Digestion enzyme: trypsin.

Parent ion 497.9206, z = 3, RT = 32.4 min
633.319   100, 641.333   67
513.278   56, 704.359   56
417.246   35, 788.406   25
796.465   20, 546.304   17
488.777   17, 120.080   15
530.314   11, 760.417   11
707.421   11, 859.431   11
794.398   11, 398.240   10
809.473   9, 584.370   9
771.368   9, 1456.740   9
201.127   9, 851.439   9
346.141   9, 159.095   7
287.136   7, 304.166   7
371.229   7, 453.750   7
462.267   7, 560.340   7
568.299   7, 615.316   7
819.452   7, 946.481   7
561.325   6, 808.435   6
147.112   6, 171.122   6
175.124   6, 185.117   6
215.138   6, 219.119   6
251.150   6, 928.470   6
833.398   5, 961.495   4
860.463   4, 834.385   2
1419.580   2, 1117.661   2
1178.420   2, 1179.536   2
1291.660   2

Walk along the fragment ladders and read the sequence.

The 3+ precursor at m/z 497.9206 corresponds to a neutral mass of 1490.740 Da.

y series, C-terminal residue first, counted from water plus a proton (19.018):
y1 175.124: +156.106 = R
y2 304.166: +129.042 = E
y3 417.246: +113.080 = L/I
y4 546.304: +129.058 = E
y5 633.319: +87.015 = S
y6 704.359: +71.040 = A
y7 851.439: +147.080 = F
From the last y ion up to MH+: 640.31 = an unassigned stretch

b series, N-terminal residue first, counted from a proton (1.007):
b(n) 398.240: +397.233 = an unassigned stretch
b(n) 513.278: +115.038 = D
b(n) 641.333: +128.055 = Q
b(n) 788.406: +147.073 = F
b(n) 859.431: +71.025 = A
b(n) 946.481: +87.050 = S

These singly charged ions give only part of the sequence: (397.233 Da)DQFASELER. L is written for L/I.

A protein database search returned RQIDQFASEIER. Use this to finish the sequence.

The gap of 397.233 is RQI, calculated 397.244.
Calculated mass 1490.748 Da; observed 1490.740 Da.

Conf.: very strong
Identified fragments: 120.080 Imm-F | 175.124 y1 | 287.136 y2-NH3 | 304.166 y2 | 398.240 b3 | 417.246 y3 | 513.278 b4 | 546.304 y4 | 615.316 y5-H2O | 633.319 y5 | 641.333 b5 | 704.359 y6 | 760.417 a6 | 771.368 b6-NH3 | 788.406 b6 | 833.398 y7-H2O | 834.385 y7-NH3 | 851.439 y7 | 859.431 b7 | 928.470 b8-H2O | 946.481 b8 | 961.495 y8-H2O